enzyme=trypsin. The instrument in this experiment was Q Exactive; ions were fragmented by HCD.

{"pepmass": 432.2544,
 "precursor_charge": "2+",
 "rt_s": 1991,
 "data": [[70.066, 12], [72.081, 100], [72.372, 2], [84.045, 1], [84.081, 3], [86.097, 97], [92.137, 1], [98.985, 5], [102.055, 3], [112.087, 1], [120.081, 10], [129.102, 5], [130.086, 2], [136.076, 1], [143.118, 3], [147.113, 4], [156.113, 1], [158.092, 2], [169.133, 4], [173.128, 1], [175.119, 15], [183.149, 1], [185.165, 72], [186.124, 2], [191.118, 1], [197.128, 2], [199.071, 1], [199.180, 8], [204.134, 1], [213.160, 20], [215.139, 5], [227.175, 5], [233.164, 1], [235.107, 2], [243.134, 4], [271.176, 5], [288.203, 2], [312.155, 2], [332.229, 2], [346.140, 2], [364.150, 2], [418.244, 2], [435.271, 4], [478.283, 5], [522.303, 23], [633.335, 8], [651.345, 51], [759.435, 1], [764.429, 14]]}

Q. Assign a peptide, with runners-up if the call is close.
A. {"VLESFLR": "99%"}

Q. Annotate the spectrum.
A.
imm. V 72.081
imm. L/I 86.097
a2 185.165
y5 651.345
y4 522.303
b2 213.160
y1 175.119
y6 764.429
imm. F 120.081
y5-H2O 633.335
y2-NH3 271.176
internal LE-CO 215.139
internal LE 243.134
y3 435.271
imm. E 102.055
internal ESF 364.150
y2 288.203
internal ESF-H2O 346.140
internal SF 235.107
y3-NH3 418.244
y1-NH3 158.092
imm. R-NH3 112.087
imm. E-H2O 84.045

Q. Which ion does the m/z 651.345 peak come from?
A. At m/z 651.345 the ion is y5, which denotes the last 5 residues (ESFLR), charge 1+.